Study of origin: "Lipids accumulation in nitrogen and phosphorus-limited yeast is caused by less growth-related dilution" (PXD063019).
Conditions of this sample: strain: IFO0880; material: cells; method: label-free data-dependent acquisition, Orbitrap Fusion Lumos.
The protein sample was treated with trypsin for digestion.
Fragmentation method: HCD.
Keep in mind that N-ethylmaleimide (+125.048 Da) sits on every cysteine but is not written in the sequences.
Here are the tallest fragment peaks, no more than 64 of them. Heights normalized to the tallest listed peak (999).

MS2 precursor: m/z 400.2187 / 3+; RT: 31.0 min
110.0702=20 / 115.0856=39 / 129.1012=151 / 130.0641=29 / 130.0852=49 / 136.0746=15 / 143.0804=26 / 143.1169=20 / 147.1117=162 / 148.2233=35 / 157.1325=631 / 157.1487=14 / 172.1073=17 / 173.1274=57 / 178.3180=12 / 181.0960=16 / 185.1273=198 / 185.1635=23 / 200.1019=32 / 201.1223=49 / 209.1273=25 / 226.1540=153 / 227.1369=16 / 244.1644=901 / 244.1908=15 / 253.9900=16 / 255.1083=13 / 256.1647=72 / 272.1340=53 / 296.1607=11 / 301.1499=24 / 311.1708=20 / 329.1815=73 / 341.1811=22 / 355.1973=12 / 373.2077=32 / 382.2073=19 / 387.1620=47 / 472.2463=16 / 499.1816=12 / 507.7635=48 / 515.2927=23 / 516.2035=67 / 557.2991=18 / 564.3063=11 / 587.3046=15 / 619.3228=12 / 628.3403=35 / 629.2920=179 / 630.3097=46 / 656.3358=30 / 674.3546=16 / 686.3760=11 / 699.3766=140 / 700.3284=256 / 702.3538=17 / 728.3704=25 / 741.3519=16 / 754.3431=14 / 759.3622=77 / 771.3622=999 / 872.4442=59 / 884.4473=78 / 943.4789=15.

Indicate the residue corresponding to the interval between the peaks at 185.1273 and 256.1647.
Subtraction gives 71.0374, which matches the residue mass of alanine (A) (71.0371).

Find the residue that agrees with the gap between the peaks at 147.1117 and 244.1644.
The residue mass of proline (P) is 97.0528, which matches the gap of 97.0527.

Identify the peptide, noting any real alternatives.
ALAALEDRDPK
Match probability: 99%

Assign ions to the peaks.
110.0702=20 ? / 115.0856=39 internal AA-CO / 129.1012=151 y1-H2O / 130.0641=29 ? / 130.0852=49 y1-NH3 / 136.0746=15 ? / 143.0804=26 internal AA / 143.1169=20 ? / 147.1117=162 y1 / 148.2233=35 ? / 157.1325=631 a2 / 157.1487=14 ? / 172.1073=17 ? / 173.1274=57 ? / 178.3180=12 ? / 181.0960=16 ? / 185.1273=198 b2 / 185.1635=23 ? / 200.1019=32 ? / 201.1223=49 ? / 209.1273=25 ? / 226.1540=153 y2-H2O / 227.1369=16 y2-NH3 / 244.1644=901 y2 / 244.1908=15 ? / 253.9900=16 ? / 255.1083=13 ? / 256.1647=72 b3 / 272.1340=53 internal DR / 296.1607=11 ? / 301.1499=24 ? / 311.1708=20 ? / 329.1815=73 ? / 341.1811=22 y3-H2O / 355.1973=12 ? / 373.2077=32 ? / 382.2073=19 ? / 387.1620=47 internal DRD / 472.2463=16 y8²⁺ / 499.1816=12 ? / 507.7635=48 y9²⁺ / 515.2927=23 y4 / 516.2035=67 internal EDRD / 557.2991=18 ? / 564.3063=11 y10²⁺ / 587.3046=15 ? / 619.3228=12 ? / 628.3403=35 ? / 629.2920=179 ? / 630.3097=46 y5 / 656.3358=30 ? / 674.3546=16 ? / 686.3760=11 ? / 699.3766=140 ? / 700.3284=256 ? / 702.3538=17 ? / 728.3704=25 ? / 741.3519=16 y6-H2O / 754.3431=14 ? / 759.3622=77 y6 / 771.3622=999 ? / 872.4442=59 y7 / 884.4473=78 ? / 943.4789=15 y8.

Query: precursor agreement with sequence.
Calculation gives m/z 400.2191, hence an error of -0.9 ppm.

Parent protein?
Elongation factor Tu (FGENESH: predicted gene_8.421, A0A0K3CJK3, Rhodotorula toruloides), residues 238 to 248 (not unique: other genes encoding it, 2).